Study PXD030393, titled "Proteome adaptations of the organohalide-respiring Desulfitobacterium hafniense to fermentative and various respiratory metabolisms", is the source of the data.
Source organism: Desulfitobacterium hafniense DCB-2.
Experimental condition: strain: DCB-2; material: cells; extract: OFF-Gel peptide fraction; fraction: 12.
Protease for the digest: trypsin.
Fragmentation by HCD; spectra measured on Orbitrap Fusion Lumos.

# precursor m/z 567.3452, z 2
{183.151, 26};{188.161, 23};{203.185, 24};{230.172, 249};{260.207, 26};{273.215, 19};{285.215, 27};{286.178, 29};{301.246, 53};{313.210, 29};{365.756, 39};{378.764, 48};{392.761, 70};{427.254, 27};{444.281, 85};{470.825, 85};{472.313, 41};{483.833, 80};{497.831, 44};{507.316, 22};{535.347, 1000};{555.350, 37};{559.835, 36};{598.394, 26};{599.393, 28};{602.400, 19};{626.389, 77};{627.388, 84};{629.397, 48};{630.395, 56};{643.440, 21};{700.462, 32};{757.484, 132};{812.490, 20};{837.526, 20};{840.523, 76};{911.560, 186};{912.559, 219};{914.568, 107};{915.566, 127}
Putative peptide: [TMT6plex]-M[Oxidation]GGK[TMT6plex]PIG - 90%
Modifications: a TMT 6/10/11-plex tag on the N-terminus, oxidation on M1 and a TMT 6/10/11-plex tag on K4 | Chemical formula: C44[13C]8H90N10[15N]2O13S | Error: +6.9 ppm | Explained intensity: 14% | Backbone bonds with an ion: 4 of 6 | Protein match: Rhamnan synthesis F (Dhaf_4462, B8FVR3) | Location: 600-606 | Protein's organism: Desulfitobacterium hafniense | Observed mass: 1132.676 Da | Residues the ladder does not order: P5-G7
Assignments: whole tag at 230.172, y6 at 757.484, y5 at 700.462, y3 at 286.178, y4 at 643.440